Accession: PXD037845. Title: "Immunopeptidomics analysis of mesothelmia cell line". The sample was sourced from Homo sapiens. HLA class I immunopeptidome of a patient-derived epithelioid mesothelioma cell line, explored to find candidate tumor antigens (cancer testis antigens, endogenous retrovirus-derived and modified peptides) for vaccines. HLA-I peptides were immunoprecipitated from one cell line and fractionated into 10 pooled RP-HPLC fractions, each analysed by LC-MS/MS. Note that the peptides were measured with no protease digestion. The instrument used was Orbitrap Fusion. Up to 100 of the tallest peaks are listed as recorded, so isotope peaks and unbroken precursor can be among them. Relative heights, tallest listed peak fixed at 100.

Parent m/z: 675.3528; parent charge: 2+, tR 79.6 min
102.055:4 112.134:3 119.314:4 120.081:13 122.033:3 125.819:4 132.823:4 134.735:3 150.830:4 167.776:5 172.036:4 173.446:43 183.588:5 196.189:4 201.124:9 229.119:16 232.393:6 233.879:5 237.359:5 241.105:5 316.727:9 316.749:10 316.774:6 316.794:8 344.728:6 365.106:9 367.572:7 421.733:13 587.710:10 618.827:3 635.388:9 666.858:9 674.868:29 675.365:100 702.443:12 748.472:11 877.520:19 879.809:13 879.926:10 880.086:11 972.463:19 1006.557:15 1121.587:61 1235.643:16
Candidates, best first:
1. VEDEELTRIFV, probability 99%
Modifications: none
Monoisotopic mass: 1348.6874 Da
Explained intensity: 31%
Bond coverage: 6 of 10
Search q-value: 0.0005
Protein match: RNA-binding protein 45 (RBM45, Q8IUH3)
Position in protein: 115-125
Neutral mass: 1348.691 Da
Order not shown by the fragments: V1-E2, T7-R8, I9-V11
Peak labels: 635.388 -> y5, 748.472 -> y6, 877.520 -> y7, 1006.557 -> y8, 1121.587 -> y9, 229.119 -> b2, 972.463 -> b8, 201.124 -> a2, 102.055 -> E immonium, 120.081 -> F immonium